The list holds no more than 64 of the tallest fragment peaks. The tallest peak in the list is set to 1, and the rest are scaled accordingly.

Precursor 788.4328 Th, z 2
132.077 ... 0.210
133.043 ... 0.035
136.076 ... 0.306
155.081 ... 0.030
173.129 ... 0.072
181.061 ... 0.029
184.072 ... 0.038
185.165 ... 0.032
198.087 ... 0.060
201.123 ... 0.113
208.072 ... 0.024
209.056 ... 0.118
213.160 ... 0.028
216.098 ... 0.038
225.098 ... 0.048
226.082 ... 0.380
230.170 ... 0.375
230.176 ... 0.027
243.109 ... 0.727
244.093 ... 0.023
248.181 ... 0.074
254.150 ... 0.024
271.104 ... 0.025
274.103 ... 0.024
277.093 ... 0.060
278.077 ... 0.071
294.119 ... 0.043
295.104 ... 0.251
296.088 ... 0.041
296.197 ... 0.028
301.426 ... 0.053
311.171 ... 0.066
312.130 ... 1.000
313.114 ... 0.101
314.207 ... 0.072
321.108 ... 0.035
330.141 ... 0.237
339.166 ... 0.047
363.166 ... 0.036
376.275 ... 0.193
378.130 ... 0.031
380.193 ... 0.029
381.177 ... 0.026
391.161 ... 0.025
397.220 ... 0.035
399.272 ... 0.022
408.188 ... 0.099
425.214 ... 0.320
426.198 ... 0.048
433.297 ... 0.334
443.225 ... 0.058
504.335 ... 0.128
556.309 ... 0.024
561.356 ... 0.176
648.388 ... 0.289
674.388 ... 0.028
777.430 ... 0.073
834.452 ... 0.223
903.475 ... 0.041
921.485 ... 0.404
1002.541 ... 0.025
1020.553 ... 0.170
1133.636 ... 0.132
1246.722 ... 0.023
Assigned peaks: 173.129 internal SI-CO, 185.165 internal IV-CO, 198.087 internal QS-H2O, 201.123 internal SI, 213.160 internal IV, 216.098 internal QS, 225.098 b_2-H2O, 226.082 b_2-NH3, 230.170 whole tag, 243.109 b_2, 274.103 internal SGE, 296.197 internal SII-H2O, 312.130 b_3-H2O, 313.114 b_3-NH3, 314.207 internal SII, 330.141 b_3, 376.275 y_1, 425.214 b_4-H2O, 426.198 b_4-NH3, 433.297 y_2, 443.225 b_4, 504.335 y_3, 556.309 b_5, 561.356 y_4, 648.388 y_5, 777.430 y_6, 834.452 y_7, 903.475 y_8-H2O, 921.485 y_8, 1002.541 y_9-H2O, 1020.553 y_9, 1133.636 y_10, 1246.722 y_11
Top candidate: NQSIIVSGESGAGK[+229.1629] - 99%
Chemical formula: C63[13C]4H115N18[15N]O24; Bond coverage: 12 of 13; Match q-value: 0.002; Measured neutral mass: 1574.851 Da

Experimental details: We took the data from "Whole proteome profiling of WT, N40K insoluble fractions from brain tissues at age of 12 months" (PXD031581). Organism of origin: Mus musculus. Sample conditions: run type: fraction series; material: hippocampus; time: 12 months of age; extract: RIPA-insoluble fraction (8 M urea, 2% SDS); tmt mix: wild type and N40K transgenic; fraction: 25. Enzyme: trypsin. Note that the data were acquired on Q Exactive HF with HCD fragmentation.